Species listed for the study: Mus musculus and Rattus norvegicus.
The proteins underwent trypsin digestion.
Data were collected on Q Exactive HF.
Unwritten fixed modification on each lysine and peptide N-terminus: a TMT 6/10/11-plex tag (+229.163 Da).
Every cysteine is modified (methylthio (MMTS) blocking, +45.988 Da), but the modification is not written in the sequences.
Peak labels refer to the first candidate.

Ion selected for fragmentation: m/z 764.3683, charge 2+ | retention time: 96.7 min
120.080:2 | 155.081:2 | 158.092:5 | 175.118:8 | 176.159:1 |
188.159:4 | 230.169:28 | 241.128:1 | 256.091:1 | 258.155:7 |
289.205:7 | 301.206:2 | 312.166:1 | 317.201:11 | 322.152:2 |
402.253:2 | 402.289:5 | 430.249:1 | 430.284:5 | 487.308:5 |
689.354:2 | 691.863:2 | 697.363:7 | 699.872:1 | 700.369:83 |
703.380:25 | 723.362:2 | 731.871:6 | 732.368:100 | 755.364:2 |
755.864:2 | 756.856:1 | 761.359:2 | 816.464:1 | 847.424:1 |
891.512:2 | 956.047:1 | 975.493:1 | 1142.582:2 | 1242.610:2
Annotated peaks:
175.118	y1
322.152	y2
317.201	b1
430.284	b2
487.308	b3
703.380	b5
816.464	b6
158.092	y1-NH3
258.155	y2-CH4SO
761.359	y6-CH4SO
1142.582	b9-CH4SO
289.205	a1
402.289	a2
732.368	p-CH4SO^2
755.364	p-H2O^2
230.169	cleaved tag
755.864	p-H2O^2 isotope
Leading candidate: SLGTDLM[+15.9949]NEM[+15.9949]R - 0.99
PTMs: oxidation on M7 and oxidation on M10
Molecular formula: C58[13C]4H107N16[15N]O23S2
Intensity explained: 62%
Bond coverage: 7 of 10
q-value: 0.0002
Precursor neutral mass: 1526.722 Da